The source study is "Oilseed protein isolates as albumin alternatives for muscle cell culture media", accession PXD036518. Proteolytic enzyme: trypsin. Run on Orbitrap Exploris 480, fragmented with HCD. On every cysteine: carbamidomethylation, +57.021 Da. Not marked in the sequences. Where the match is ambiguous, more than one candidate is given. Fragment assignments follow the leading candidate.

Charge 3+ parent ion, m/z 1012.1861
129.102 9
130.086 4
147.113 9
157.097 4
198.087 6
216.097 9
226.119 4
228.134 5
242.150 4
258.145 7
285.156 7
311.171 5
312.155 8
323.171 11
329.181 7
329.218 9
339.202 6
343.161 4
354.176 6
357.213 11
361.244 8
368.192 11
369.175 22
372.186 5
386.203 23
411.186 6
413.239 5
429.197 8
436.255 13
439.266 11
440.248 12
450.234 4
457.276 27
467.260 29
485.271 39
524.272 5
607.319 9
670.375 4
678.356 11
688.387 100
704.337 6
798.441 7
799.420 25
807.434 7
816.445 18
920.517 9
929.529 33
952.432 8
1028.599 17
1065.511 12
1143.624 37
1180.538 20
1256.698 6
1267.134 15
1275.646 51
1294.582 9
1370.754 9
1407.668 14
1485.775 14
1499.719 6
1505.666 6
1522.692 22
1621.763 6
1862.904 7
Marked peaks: y1 147.113, y3 361.244, y6 688.387, y7 816.445, y8 929.529, y9 1028.599, y10 1143.624, y11 1256.698, y12 1370.754, y13 1485.775, y23++ 1275.646, b2 216.097, b3 329.181, b4 386.203, b5 485.271, b8 807.434, b9 920.517, y1-H2O 129.102, y1-NH3 130.086, y6-H2O 670.375, y7-H2O 798.441, y7-NH3 799.420, y23-NH3++ 1267.134, b2-H2O 198.087, b3-H2O 311.171, b3-NH3 312.155, b4-H2O 368.192, b4-NH3 369.175, b5-H2O 467.260, a5 457.276, GV internal 157.097, PQ internal 226.119, NL internal 228.134, QL internal 242.150, SLG internal 258.145, LGN internal 285.156, PPQ internal 323.171, PQL internal 339.202, NLD internal 343.161, SLGV internal 357.213, PTET internal 429.197, PPQL internal 436.255, LQPT internal 440.248, PPQLGN internal 607.319
Top candidate: QSLGVPPQLGNACNLDNLDVLQPTETIK
Estimated probability: 0.50
Other contenders: QSLGVPPQIGNACNLDNLDVLQPTETIK (0.50)
Neutral mass: 3033.536 Da